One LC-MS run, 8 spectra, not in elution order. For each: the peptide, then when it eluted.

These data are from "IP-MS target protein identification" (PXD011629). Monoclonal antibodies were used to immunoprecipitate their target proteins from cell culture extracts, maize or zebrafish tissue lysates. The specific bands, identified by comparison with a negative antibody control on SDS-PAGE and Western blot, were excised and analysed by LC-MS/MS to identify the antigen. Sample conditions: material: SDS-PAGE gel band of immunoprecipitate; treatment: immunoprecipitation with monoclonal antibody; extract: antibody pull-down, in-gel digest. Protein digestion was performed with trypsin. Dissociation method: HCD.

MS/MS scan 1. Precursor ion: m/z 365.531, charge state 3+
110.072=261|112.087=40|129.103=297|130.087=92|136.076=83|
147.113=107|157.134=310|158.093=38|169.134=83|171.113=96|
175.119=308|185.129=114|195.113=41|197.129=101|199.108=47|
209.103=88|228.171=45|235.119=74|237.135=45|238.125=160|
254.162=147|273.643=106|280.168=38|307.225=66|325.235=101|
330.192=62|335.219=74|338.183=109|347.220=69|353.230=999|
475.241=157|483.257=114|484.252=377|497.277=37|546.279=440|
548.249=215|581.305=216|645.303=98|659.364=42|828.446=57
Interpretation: RPVPPPM(+15.99)ER, 99%
Explained peaks:
y1: 175.12
y4: 548.25
y5: 645.30
b2: 254.16
b3: 353.23
y1-NH3: 158.09
y4-CH4SO: 484.25
y5-CH4SO: 581.31
b2-NH3: 237.14
b3-H2O: 335.22
a3: 325.24
R-NH3 immonium: 112.09
Elution time: 21.3 minutes

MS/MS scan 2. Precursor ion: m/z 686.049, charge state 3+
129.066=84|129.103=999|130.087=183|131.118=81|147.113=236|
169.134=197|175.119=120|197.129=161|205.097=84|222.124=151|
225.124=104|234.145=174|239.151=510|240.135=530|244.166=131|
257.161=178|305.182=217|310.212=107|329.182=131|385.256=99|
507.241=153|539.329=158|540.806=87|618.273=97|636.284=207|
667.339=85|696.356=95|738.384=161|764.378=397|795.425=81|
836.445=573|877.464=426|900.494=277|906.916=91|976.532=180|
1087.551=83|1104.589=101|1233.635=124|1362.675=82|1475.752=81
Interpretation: KQKPVLEEQVIKESDASK, 99%
Explained peaks:
y1: 147.11
y2: 234.15
y3: 305.18
y5: 507.24
y6: 636.28
y7: 764.38
y8: 877.46
y9: 976.53
y10: 1104.59
y11: 1233.64
y12: 1362.68
y13: 1475.75
y13^2: 738.38
y15^2: 836.45
y16^2: 900.49
b2: 257.16
b3: 385.26
b9^2: 540.81
y1-H2O: 129.10
y1-NH3: 130.09
y6-H2O: 618.27
b2-H2O: 239.15
b2-NH3: 240.14
internal PV-CO: 169.13
internal PV: 197.13
internal PVL: 310.21
internal PVLEEQ: 696.36
Elution time: 27.8 minutes

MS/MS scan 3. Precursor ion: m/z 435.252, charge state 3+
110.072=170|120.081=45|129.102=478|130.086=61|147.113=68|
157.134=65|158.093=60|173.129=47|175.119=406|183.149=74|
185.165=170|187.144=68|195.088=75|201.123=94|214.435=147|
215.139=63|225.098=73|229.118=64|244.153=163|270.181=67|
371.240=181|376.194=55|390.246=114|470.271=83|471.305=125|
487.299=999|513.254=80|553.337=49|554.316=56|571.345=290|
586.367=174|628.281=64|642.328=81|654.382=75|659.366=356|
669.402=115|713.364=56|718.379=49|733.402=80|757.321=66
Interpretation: KVETLM(+15.99)VPSKR, 99%
Explained peaks:
y1: 175.12
y3: 390.25
y4: 487.30
y4^2: 244.15
y5: 586.37
y6: 733.40
b5: 571.35
b6: 718.38
y1-NH3: 158.09
y4-NH3: 470.27
y6-CH4SO: 669.40
b5-H2O: 553.34
b5-NH3: 554.32
b6-CH4SO: 654.38
internal TL-CO: 187.14
internal VE-CO: 201.12
internal TL: 215.14
internal VE: 229.12
Elution time: 24.8 minutes

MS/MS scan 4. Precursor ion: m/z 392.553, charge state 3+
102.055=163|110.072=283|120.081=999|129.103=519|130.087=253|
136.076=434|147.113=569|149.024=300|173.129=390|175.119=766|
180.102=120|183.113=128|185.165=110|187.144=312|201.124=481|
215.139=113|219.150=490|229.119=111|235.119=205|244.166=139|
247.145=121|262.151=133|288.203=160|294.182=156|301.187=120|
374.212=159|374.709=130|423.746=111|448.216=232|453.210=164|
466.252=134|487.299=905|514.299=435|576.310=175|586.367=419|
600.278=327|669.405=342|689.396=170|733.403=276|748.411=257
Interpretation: VETLM(+15.99)VPSKR, 99%
Explained peaks:
y1: 175.12
y4: 487.30
y5: 586.37
y6: 733.40
y7^2: 423.75
b2: 229.12
y6-CH4SO: 669.41
a2: 201.12
E immonium: 102.06
Elution time: 28.2 minutes

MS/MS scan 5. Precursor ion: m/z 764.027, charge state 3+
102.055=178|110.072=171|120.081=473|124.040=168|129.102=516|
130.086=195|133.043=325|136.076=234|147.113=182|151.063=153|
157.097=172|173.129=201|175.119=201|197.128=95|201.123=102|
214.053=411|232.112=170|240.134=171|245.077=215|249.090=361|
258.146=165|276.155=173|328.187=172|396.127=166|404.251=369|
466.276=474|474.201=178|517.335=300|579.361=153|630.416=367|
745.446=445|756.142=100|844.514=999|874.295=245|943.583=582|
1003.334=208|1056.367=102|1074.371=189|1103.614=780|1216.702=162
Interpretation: TM(+15.99)M(+15.99)FSEDEALC(+57.02)VVDLLKEK, 99%
Explained peaks:
y1: 147.11
y2: 276.16
y3: 404.25
y4: 517.34
y5: 630.42
y6: 745.45
y7: 844.51
y8: 943.58
y9: 1103.61
y10: 1216.70
b2: 249.09
b3: 396.13
b7: 874.30
b8: 1003.33
b9: 1074.37
y1-H2O: 129.10
y1-NH3: 130.09
y2-H2O: 258.15
b9-H2O: 1056.37
internal ED: 245.08
internal VDL: 328.19
internal EALC(+57.02): 474.20
E immonium: 102.06
F immonium: 120.08
C(cam) immonium: 133.04
Elution time: 59.9 minutes

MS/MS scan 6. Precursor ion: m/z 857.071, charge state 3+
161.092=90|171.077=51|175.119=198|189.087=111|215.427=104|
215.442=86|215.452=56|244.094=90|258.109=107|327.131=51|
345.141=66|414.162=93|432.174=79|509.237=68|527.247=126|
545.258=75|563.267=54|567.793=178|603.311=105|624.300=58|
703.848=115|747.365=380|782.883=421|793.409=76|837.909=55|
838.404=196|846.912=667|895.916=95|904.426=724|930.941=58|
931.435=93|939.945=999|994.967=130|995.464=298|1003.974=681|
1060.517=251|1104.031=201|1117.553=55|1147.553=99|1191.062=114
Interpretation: TSSSSLQADQASSNAPGPRPSSGSHR, 99%
Explained peaks:
y1: 175.12
y11^2: 567.79
y12^2: 603.31
y14^2: 703.85
y15^2: 747.37
y16^2: 782.88
y17^2: 846.91
y18^2: 904.43
y19^2: 939.95
y20^2: 1003.97
y21^2: 1060.52
y22^2: 1104.03
y23^2: 1147.55
y24^2: 1191.06
b2: 189.09
b6: 563.27
y11-NH3: 1117.55
y17-H2O^2: 837.91
y17-NH3^2: 838.40
y18-NH3^2: 895.92
y19-H2O^2: 930.94
y19-NH3^2: 931.44
y20-H2O^2: 994.97
y20-NH3^2: 995.46
b2-H2O: 171.08
b3-H2O: 258.11
b4-H2O: 345.14
b5-H2O: 432.17
b6-H2O: 545.26
a2: 161.09
internal DQ: 244.09
Elution time: 22.4 minutes

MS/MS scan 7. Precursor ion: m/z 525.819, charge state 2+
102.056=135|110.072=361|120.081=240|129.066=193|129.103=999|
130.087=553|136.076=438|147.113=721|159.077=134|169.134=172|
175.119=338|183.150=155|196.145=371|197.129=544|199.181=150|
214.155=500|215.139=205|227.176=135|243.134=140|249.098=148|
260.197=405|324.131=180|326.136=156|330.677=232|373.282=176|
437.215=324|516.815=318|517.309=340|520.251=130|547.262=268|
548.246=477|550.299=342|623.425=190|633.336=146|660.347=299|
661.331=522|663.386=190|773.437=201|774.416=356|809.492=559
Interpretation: QIGEHLLLK, 99%
Explained peaks:
y1: 147.11
y2: 260.20
y3: 373.28
y5: 623.43
y7: 809.49
y1-H2O: 129.10
y1-NH3: 130.09
b5-H2O: 547.26
b5-NH3: 548.25
b6-H2O: 660.35
b6-NH3: 661.33
b6-H2O^2: 330.68
b7-H2O: 773.44
b7-NH3: 774.42
a2: 214.16
precursor-H2O^2: 516.82
precursor-NH3^2: 517.31
internal LL-CO: 199.18
internal LL: 227.18
internal GEH: 324.13
internal IGEH: 437.22
E immonium: 102.06
H immonium: 110.07
Elution time: 36.4 minutes

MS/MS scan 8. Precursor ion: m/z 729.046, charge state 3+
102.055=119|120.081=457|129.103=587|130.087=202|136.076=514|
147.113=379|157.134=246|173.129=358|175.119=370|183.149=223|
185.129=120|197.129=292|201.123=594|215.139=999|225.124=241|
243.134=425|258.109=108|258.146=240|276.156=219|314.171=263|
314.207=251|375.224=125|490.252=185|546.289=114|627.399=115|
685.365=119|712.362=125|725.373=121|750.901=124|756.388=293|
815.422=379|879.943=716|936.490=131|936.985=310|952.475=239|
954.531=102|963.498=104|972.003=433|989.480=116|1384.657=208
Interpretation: ELALEEERLIQELEDVEK, 99%
Explained peaks:
y1: 147.11
y2: 276.16
y3: 375.22
y4: 490.25
y8: 989.48
y12^2: 750.90
y13^2: 815.42
y14^2: 879.94
y15^2: 936.49
y16^2: 972.00
b2: 243.13
b3: 314.17
y1-H2O: 129.10
y1-NH3: 130.09
y2-H2O: 258.15
y16-NH3^2: 963.50
b2-H2O: 225.12
b8-H2O: 952.48
a1: 102.06
a2: 215.14
internal LA-CO: 157.13
internal LA: 185.13
internal QE: 258.11
Elution time: 62.4 minutes